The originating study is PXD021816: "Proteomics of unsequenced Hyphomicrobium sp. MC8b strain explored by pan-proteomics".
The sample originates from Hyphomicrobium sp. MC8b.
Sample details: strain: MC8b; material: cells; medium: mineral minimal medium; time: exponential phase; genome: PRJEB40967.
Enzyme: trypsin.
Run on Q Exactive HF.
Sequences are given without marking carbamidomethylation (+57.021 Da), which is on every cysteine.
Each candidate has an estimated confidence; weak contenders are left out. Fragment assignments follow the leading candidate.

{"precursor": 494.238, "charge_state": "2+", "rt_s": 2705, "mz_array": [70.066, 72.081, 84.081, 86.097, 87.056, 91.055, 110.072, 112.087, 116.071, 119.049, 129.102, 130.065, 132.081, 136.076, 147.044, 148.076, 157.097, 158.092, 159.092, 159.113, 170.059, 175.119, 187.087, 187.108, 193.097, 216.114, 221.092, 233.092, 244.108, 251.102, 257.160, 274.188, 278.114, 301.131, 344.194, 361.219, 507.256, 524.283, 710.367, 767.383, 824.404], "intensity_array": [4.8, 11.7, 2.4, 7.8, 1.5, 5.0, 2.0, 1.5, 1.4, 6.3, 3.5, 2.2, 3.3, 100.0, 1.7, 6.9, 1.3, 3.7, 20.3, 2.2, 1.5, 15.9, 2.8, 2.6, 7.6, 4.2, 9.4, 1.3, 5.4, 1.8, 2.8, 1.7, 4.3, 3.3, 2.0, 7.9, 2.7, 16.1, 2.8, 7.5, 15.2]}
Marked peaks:
| m/z | ion |
|---|---|
| 175.119 | y1 |
| 274.188 | y2 |
| 361.219 | y3 |
| 524.283 | y4 |
| 710.367 | y5 |
| 767.383 | y6 |
| 824.404 | y7 |
| 221.092 | b2 |
| 278.114 | b3 |
| 158.092 | y1-17 |
| 257.160 | y2-17 |
| 344.194 | y3-17 |
| 507.256 | y4-17 |
| 193.097 | a2 |
| 159.113 | SV-28 internal |
| 187.108 | SV internal |
| 216.114 | GW-28 internal |
| 233.092 | YS-18 internal |
| 244.108 | GW internal |
| 251.102 | YS internal |
| 301.131 | GGW internal |
| 72.081 | immonium V |
| 112.087 | immonium R-17 |
| 136.076 | immonium Y |
| 159.092 | immonium W |
Assignment: YGGWYSVR (99%)
Theoretical neutral mass: 986.4610 Da; Neutral mass: 986.461 Da; Order not shown by the fragments: none